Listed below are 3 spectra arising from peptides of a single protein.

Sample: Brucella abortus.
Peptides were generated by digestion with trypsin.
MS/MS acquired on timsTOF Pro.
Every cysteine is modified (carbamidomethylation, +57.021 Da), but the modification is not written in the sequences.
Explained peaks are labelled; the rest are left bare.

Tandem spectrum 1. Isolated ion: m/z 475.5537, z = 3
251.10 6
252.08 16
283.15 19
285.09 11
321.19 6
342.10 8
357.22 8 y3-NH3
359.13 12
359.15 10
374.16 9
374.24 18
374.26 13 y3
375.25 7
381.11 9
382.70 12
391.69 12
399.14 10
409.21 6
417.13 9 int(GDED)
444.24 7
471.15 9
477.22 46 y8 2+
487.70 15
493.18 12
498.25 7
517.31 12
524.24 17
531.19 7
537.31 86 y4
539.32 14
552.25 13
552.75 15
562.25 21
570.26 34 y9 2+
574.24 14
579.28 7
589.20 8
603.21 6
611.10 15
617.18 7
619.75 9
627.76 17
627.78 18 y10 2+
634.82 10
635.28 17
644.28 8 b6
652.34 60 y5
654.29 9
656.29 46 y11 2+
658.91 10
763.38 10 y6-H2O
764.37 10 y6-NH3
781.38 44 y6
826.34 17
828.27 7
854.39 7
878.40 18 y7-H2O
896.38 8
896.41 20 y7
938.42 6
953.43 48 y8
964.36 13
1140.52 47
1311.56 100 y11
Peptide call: IGDWGDEDYARK
Confidence: 99%

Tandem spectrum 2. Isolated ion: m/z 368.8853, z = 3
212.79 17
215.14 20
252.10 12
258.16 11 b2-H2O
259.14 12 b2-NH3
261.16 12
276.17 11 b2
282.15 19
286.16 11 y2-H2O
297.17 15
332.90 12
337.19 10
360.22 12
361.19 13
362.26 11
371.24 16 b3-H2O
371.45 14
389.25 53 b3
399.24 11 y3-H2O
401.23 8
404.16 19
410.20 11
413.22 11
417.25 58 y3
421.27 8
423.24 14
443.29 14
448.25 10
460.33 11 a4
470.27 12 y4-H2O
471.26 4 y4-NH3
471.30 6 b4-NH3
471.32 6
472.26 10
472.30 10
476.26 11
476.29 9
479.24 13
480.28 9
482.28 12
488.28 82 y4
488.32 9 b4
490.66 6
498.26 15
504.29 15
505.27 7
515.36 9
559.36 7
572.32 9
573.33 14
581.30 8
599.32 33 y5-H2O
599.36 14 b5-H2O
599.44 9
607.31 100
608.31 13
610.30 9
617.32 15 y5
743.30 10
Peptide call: KFIVEAIER
Confidence: 99%

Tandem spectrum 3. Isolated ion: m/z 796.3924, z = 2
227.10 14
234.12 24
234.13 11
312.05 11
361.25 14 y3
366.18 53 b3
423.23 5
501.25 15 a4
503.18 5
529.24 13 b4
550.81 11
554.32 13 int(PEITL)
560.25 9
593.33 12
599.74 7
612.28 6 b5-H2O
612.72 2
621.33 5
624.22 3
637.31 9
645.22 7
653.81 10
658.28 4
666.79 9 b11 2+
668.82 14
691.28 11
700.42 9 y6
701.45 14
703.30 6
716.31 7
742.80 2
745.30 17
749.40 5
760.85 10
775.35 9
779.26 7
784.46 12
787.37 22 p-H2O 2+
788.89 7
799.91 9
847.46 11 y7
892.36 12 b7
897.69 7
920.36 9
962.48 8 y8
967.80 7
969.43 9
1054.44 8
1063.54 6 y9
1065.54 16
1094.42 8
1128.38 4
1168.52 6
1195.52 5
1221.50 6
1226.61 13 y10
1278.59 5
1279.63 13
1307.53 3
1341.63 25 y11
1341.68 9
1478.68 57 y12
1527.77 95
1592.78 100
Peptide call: IHDYTDM[Oxidation]PEITLK
Confidence: 99%

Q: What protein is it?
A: Inorganic pyrophosphatase (ppa, Q57AR2).

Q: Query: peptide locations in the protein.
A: IHDYTDMPEITLK (121-133), IGDWGDEDYARK (153-164), KFIVEAIER (164-172).

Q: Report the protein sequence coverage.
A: The peptides cover 33 of the 176 residues, i.e. 19%.